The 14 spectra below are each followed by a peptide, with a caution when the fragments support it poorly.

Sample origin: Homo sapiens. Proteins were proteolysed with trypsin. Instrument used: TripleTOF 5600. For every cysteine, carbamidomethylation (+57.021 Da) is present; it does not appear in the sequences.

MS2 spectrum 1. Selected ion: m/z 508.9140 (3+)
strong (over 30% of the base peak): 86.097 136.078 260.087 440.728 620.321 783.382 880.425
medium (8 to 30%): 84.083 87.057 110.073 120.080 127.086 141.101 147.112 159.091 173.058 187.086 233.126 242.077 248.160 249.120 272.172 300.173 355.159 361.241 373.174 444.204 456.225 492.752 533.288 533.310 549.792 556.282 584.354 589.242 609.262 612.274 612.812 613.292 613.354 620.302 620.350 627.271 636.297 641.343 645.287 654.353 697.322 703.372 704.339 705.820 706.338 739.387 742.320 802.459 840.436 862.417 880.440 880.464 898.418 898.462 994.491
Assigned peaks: 147.112 (y1), 248.160 (y2), 361.241 (y3), 533.288 (y5), 620.321 (y6), 783.382 (y7), 880.440 (y8), 440.728 (y8^2), 994.491 (y9), 173.058 (b2), 260.087 (b3), 373.174 (b4), 444.204 (b5), 645.287 (b7), 862.417 (y8-18), 242.077 (b3-18), 355.159 (b4-18), 627.271 (b7-18), 86.097 (immonium L/I), 136.078 (immonium Y)
Leading candidate: DGSLASNPYSGDLTK
Match confidence: good
Other candidates: nothing close
Elemental formula: C64H101N17O26; Calculated monoisotopic mass: 1523.7104 Da; Matched intensity: 43%; Taxon: Homo sapiens

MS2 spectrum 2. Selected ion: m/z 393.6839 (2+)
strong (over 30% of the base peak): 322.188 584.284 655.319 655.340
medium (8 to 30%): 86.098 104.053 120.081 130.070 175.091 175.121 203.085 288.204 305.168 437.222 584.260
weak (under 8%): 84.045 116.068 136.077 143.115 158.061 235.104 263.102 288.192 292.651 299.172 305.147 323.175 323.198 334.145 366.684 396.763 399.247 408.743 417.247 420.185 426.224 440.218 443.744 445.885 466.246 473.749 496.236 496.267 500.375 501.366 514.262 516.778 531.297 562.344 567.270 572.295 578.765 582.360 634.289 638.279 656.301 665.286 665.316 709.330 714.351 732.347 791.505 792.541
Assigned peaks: 175.121 (y1), 584.284 (y5), 292.651 (y5^2), 655.319 (y6), 203.085 (b2), 567.270 (y5-17), 175.091 (a2), 104.053 (immonium M)
Leading candidate: MANHTGR
Match confidence: tentative
Other candidates: nothing close

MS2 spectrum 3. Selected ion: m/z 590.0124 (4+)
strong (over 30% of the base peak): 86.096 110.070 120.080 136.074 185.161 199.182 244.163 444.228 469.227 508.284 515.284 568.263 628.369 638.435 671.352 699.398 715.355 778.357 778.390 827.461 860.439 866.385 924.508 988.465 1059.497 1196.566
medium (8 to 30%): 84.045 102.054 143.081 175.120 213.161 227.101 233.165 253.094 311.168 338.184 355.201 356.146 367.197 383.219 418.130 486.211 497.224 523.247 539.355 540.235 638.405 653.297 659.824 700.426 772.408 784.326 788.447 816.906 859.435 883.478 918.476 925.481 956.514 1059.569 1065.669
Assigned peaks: 244.163 (y2), 515.284 (y5), 628.369 (y6), 699.398 (y7), 827.461 (y8), 956.514 (y9), 143.081 (b2), 311.168 (b4), 866.385 (b9), 355.201 (y3-18), 356.146 (int(PEE)), 84.045 (immonium E-18), 86.096 (immonium L/I), 102.054 (immonium E)
Leading candidate: AAAPAPEEEMDECEQALAAEPK
Match confidence: good
Other candidates: nothing close
Elemental formula: C97H153N25O39S2; Calculated monoisotopic mass: 2356.0199 Da; Matched intensity: 28%; Taxon: Homo sapiens

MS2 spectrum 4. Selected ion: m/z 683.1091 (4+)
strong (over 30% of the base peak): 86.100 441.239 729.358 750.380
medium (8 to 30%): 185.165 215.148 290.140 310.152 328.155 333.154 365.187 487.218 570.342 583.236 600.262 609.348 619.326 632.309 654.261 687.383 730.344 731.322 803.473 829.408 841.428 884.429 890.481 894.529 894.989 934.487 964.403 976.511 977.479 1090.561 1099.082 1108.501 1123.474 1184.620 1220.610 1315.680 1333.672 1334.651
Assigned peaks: 632.309 (y5), 729.358 (y6), 365.187 (y6^2), 619.326 (b5), 750.380 (b6), 1220.610 (b10), 1333.672 (b11), 894.989 (b15^2), 487.218 (y4-17), 1315.680 (b11-18), 328.155 (int(PTE)), 441.239 (int(PTEL))
Leading candidate: LPFFNMLDELLKPTELVPQNNEK
Match confidence: tentative
Other candidates: nothing close

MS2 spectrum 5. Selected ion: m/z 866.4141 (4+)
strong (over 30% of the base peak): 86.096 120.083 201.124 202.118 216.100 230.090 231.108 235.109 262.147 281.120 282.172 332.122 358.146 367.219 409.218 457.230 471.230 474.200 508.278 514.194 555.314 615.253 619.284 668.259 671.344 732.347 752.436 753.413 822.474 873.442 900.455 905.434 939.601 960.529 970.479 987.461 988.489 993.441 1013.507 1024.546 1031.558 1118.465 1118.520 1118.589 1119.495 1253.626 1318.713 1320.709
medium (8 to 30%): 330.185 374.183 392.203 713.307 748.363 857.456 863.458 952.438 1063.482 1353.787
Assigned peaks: 262.147 (y2), 409.218 (y3), 508.278 (y4), 671.344 (y5), 873.442 (y7), 1118.520 (y9), 201.124 (b2), 1031.558 (b10), 970.479 (y8-17), 330.185 (b3-18), 900.455 (b9-18), 1013.507 (b10-18), 474.200 (int(ENVM)), 86.096 (immonium L/I), 120.083 (immonium F)
Leading candidate: LSFTPDGSLLLTPAGCVESGENVMNTTYVFSR
Match confidence: good
Other candidates: nothing close
Elemental formula: C151H236N38O51S2; Calculated monoisotopic mass: 3461.6483 Da; Matched intensity: 32%; Taxon: Homo sapiens

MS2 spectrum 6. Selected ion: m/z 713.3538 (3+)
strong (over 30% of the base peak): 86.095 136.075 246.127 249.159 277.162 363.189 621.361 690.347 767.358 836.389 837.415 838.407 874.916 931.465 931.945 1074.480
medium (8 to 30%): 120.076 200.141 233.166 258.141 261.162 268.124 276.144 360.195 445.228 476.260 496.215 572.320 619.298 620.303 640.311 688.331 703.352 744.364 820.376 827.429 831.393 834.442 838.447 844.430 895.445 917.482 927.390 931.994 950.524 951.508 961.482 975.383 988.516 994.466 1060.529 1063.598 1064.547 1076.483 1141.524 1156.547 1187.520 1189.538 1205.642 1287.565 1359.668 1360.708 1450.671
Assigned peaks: 363.189 (y3), 834.442 (y7), 994.466 (y8), 1141.524 (y9), 1450.671 (y12), 874.916 (y15^2), 931.465 (y16^2), 931.945 (b16^2), 258.141 (y2-18), 1287.565 (b11-17), 249.159 (a2), 86.095 (immonium L/I), 136.075 (immonium Y)
Leading candidate: YILANIGDHFCQMVISEK
Match confidence: good
Other candidates: nothing close
Elemental formula: C95H148N24O28S2; Calculated monoisotopic mass: 2137.0336 Da; Matched intensity: 29%; Taxon: Homo sapiens

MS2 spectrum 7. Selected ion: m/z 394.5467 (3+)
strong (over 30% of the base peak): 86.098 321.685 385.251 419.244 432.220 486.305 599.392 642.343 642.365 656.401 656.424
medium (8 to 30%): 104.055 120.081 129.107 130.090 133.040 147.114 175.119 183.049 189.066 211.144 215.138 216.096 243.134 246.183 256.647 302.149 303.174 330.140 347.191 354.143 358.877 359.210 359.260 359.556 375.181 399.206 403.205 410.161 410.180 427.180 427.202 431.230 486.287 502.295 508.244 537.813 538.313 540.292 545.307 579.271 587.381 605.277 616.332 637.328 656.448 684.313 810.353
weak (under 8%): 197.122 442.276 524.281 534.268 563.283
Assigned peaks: 175.119 (y1), 303.174 (y2), 432.220 (y3), 545.307 (y4), 642.365 (y5), 321.685 (y5^2), 216.096 (b2), 330.140 (b3), 427.202 (b4), 637.328 (b6), 410.161 (b4-17), 302.149 (a3), 86.098 (immonium L/I)
Leading candidate: TNNPLPLEQR
Match confidence: firm
Other candidates: nothing close
Elemental formula: C50H84N16O17; Calculated monoisotopic mass: 1180.6200 Da; Matched intensity: 29%; Taxon: Homo sapiens

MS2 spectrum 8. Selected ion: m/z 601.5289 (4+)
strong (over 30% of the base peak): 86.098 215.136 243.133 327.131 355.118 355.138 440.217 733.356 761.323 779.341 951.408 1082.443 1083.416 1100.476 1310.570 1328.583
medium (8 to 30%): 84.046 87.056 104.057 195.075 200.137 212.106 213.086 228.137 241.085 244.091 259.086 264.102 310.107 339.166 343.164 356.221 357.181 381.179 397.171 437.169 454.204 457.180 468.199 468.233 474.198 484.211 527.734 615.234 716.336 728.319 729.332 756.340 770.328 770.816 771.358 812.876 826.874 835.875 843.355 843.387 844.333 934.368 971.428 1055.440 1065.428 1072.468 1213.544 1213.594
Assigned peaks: 264.102 (y2), 733.356 (y6), 1213.544 (b10), 1328.583 (b11), 779.341 (b13^2), 835.875 (b14^2), 474.198 (y4-17), 716.336 (y6-17), 241.085 (b2-18), 355.118 (b3-18), 951.408 (b8-18), 1082.443 (b9-18), 1083.416 (b9-17), 1310.570 (b11-18), 770.328 (b13-18^2), 770.816 (b13-17^2), 826.874 (b14-18^2), 356.221 (int(LLE)), 84.046 (immonium E-18), 86.098 (immonium L/I), 87.056 (immonium N)
Leading candidate: EENLSMHQMLDQTLLELNNM
Match confidence: good
Other candidates: nothing close
Elemental formula: C99H163N27O36S3; Calculated monoisotopic mass: 2402.0916 Da; Matched intensity: 41%

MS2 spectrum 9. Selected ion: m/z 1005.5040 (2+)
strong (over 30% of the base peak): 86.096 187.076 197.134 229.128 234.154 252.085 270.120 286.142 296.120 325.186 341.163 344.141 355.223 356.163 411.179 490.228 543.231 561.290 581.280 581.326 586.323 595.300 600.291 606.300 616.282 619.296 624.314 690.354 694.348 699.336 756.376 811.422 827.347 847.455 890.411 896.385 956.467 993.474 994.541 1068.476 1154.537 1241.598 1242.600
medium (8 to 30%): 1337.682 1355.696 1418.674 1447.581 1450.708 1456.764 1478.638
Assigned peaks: 847.455 (y8), 994.541 (y9), 1241.598 (y11), 286.142 (b3), 543.231 (b5), 1337.682 (y12-17), 1242.600 (b11-18), 86.096 (immonium L/I)
Leading candidate: DAVEQLLSCFPNAFLASK
Match confidence: good
Other candidates: nothing close
Elemental formula: C90H140N22O28S; Calculated monoisotopic mass: 2008.9928 Da; Matched intensity: 21%; Taxon: Homo sapiens

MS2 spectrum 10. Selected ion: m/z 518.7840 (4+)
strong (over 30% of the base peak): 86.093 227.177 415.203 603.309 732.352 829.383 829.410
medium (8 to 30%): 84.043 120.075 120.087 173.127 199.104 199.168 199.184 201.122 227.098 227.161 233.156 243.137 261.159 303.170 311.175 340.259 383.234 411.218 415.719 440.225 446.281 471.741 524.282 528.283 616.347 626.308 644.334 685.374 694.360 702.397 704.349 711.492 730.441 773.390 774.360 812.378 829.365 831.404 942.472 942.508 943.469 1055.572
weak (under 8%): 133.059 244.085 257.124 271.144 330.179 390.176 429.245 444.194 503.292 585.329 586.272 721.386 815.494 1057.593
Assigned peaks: 603.309 (y4), 732.352 (y5), 829.383 (y6), 415.203 (y6^2), 942.472 (y7), 471.741 (y7^2), 1055.572 (y8), 528.283 (y8^2), 261.159 (b2), 704.349 (b6), 586.272 (y4-17), 812.378 (y6-17), 773.390 (b7-18), 774.360 (b7-17), 340.259 (int(LLL)), 84.043 (immonium E-18), 86.093 (immonium L/I)
Leading candidate: FLLSDQSLLLLPEYHQR
Match confidence: good
Other candidates: nothing close
Elemental formula: C96H150N24O27; Calculated monoisotopic mass: 2071.1102 Da; Matched intensity: 39%; Taxon: Homo sapiens

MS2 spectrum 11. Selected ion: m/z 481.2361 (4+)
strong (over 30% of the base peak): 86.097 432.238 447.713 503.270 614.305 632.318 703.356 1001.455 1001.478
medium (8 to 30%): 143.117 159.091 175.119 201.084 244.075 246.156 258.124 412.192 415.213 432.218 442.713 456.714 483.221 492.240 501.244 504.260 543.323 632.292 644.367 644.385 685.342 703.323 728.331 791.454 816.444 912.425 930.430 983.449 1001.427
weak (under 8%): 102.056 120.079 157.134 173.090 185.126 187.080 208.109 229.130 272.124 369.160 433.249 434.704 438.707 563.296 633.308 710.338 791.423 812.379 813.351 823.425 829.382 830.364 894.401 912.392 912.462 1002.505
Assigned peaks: 175.119 (y1), 894.401 (y8), 201.084 (b2), 415.213 (b4), 644.367 (b6), 563.296 (b11^2), 685.342 (b13^2), 102.056 (a1), 173.090 (a2), 86.097 (immonium L/I)
Leading candidate: EATLTKPMVGPEDAGSYR
Match confidence: good
Other candidates: nothing close
Elemental formula: C82H132N22O29S; Calculated monoisotopic mass: 1920.9251 Da; Matched intensity: 11%; Taxon: Homo sapiens

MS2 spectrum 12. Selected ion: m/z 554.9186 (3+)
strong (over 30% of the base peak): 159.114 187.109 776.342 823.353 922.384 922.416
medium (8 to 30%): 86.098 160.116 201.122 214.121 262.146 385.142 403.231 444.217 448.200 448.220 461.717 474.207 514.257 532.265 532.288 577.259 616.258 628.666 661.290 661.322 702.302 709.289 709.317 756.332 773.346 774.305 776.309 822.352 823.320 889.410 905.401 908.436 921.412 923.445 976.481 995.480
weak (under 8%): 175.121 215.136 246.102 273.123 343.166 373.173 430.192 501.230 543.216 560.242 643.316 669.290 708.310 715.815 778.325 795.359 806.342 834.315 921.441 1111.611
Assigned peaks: 175.121 (y1), 403.231 (y3), 532.265 (y4), 661.322 (y5), 776.342 (y6), 889.410 (y7), 343.166 (b3), 501.230 (b5), 616.258 (b6), 273.123 (y2-17), 514.257 (y4-18), 643.316 (y5-18), 715.815 (y13-18^2), 669.290 (b7-18), 187.109 (a2), 86.098 (immonium L/I)
Leading candidate: DVQGTDASLDEELDR
Match confidence: firm
Other candidates: nothing close
Elemental formula: C66H107N19O31; Calculated monoisotopic mass: 1661.7380 Da; Matched intensity: 30%; Taxon: Homo sapiens

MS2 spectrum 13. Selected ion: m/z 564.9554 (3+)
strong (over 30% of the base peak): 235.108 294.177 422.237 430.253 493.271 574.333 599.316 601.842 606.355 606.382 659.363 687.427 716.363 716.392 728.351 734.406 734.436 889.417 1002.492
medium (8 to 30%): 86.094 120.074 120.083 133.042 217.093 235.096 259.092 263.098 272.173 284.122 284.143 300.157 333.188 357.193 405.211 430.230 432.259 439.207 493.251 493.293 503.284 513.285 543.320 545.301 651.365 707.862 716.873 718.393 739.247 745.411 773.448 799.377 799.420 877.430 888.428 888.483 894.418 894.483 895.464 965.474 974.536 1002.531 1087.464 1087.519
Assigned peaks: 294.177 (y2), 422.237 (y3), 493.271 (y4), 606.355 (y5), 734.406 (y6), 965.474 (y8), 357.193 (b3), 599.316 (b5), 728.351 (b6), 799.377 (b7), 1087.464 (b9), 405.211 (y3-17), 439.207 (y7-17^2), 272.173 (a2), 86.094 (immonium L/I), 133.042 (immonium C(cam))
Leading candidate: WLGLEEACQLAQFK
Match confidence: firm
Other candidates: nothing close
Elemental formula: C77H117N19O22S; Calculated monoisotopic mass: 1691.8341 Da; Matched intensity: 27%; Taxon: Homo sapiens

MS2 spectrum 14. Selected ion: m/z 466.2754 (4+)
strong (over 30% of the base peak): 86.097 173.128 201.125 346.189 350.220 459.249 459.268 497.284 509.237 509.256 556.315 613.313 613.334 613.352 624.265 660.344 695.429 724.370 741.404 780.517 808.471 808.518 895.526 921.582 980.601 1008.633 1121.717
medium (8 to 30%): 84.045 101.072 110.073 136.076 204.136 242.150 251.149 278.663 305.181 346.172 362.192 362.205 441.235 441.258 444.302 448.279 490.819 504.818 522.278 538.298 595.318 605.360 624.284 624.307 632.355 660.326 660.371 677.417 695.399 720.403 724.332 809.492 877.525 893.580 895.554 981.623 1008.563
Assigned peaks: 204.136 (y2), 305.181 (y3), 362.205 (y4), 459.249 (y5), 556.315 (y6), 278.663 (y6^2), 613.334 (y7), 741.404 (y8), 201.125 (b2), 695.429 (b6), 808.518 (b7), 895.526 (b8), 448.279 (b8^2), 1008.633 (b9), 504.818 (b9^2), 1121.717 (b10), 441.258 (y5-18), 538.298 (y6-18), 595.318 (y7-18), 724.370 (y8-17), 362.192 (y8-18^2), 677.417 (b6-18), 877.525 (b8-18), 173.128 (a2), 780.517 (a7), 242.150 (int(LQ)), 84.045 (immonium Q-17), 86.097 (immonium L/I), 101.072 (immonium Q)
Leading candidate: TVLQRPLSLIQGPPGTGK
Match confidence: firm
Other candidates: nothing close
Elemental formula: C83H144N24O24; Calculated monoisotopic mass: 1861.0785 Da; Matched intensity: 54%; Taxon: Homo sapiens